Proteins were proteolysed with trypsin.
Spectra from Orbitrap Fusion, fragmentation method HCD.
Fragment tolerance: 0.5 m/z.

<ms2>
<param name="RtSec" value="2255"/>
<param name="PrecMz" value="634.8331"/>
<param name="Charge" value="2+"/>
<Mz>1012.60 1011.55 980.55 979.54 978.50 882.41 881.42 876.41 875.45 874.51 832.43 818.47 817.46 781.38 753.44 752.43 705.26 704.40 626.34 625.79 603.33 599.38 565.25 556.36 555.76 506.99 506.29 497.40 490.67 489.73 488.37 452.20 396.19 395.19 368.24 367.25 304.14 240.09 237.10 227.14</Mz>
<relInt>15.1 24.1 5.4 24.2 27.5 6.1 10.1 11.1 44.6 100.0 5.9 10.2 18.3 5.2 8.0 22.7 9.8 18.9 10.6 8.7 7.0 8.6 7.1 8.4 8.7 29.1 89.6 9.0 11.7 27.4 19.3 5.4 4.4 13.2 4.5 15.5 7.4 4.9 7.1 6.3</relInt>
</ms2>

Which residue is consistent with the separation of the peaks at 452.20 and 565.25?
The residue matching the gap of 113.05 is leucine or isoleucine (L/I), residue mass 113.08.

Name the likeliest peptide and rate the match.
ASVHGLTDIAER
Conf.: near certain, 99%

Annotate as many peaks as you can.
240.09 → b3-H2O
304.14 → y2
367.25 → a4
395.19 → b4
396.19 → b4 M+1
452.20 → b5
488.37 → y4
497.40 → y9-H2O++
506.29 → y9++
555.76 → y10++
565.25 → b6
599.38 → y11++
603.33 → y5
625.79 → prec-H2O++
704.40 → y6
705.26 → y6 M+1
781.38 → b8
817.46 → y7
818.47 → y7 M+1
874.51 → y8
875.45 → y8 M+1
1011.55 → y9
1012.60 → y9 M+1

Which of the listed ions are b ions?
b4, b5, b6 and b8.